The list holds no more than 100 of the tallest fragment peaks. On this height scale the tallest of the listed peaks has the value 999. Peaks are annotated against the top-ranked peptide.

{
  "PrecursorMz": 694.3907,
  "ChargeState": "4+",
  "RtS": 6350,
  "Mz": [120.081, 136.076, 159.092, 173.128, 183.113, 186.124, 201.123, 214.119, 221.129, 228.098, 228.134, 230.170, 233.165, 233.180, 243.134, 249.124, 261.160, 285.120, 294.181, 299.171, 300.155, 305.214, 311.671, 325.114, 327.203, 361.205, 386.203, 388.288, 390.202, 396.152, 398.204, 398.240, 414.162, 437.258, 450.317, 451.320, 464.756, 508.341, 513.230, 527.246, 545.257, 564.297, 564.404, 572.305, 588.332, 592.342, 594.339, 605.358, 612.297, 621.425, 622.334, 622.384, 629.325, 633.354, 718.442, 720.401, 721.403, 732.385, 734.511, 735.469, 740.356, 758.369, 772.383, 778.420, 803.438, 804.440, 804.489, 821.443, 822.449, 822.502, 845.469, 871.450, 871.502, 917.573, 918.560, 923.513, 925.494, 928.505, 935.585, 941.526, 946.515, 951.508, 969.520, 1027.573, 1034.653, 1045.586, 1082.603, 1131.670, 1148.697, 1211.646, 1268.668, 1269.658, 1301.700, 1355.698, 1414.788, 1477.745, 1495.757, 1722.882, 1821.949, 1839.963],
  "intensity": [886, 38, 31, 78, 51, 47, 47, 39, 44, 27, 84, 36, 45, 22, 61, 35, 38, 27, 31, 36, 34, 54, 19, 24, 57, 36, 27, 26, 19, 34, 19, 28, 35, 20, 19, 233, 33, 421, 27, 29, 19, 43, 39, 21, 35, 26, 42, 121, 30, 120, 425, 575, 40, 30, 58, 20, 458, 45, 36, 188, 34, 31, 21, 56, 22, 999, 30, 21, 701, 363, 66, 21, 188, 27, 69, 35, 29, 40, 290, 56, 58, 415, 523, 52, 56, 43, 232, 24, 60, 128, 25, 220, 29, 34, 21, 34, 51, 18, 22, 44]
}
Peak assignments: 451.32 is y1, 508.34 is y2, 622.38 is y3, 735.47 is y4, 822.50 is y5, 935.59 is y6, 1034.65 is y7, 1148.70 is y8, 1027.57 is y17 2+, 622.33 is b2, 721.40 is b3, 822.45 is b4, 969.52 is b5, 1082.60 is b6, 1211.65 is b7, 1268.67 is b8, 1355.70 is b9, 1839.96 is b14, 605.36 is y3-NH3, 718.44 is y4-NH3, 804.49 is y5-H2O, 917.57 is y6-H2O, 918.56 is y6-NH3, 1131.67 is y8-NH3, 804.44 is b4-H2O, 951.51 is b5-H2O, 1495.76 is b11-H2O, 1722.88 is b13-H2O, 1821.95 is b14-H2O, 594.34 is a2, 941.53 is a5, 173.13 is int VT-CO, 183.11 is int VT-H2O, 186.12 is int NV-CO, 201.12 is int VT, 214.12 is int NV, 221.13 is int TF-CO, 228.13 is int LN, 233.17 is int FL-CO, 243.13 is int LE, 249.12 is int TF, 261.16 is int FL, 299.17 is int ALN, 300.16 is int LEG, 327.20 is int LNV, 386.20 is int SALN, 390.20 is int FLE, 398.24 is int ALNV, 120.08 is Imm-F, 159.09 is Imm-W, 305.21 is cleaved tag
Suggested sequence: (tmtpro)-MWVTFLEGSSALNVLSLNGK(tmtpro)
Confidence in the match: very strong
Modified residues: a TMTpro tag on the N-terminus and a TMTpro tag on K20
Elemental formula: C114[13C]14H206N26[15N]4O35S
Monoisotopic mass: 2773.5334 Da
Matched intensity: 81%
Backbone bonds with an ion: 16 of 19
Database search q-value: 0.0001
Organism: Rattus norvegicus
Neutral mass: 2773.534 Da

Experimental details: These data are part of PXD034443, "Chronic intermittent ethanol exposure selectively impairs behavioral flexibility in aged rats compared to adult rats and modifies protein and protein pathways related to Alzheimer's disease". The sample under study is from Rattus norvegicus. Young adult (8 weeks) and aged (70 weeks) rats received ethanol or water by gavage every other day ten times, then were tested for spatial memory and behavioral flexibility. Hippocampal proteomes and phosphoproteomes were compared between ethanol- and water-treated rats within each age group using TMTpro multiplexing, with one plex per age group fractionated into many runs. Proteins were subjected to digestion with trypsin. MS instrument: Q Exactive HF.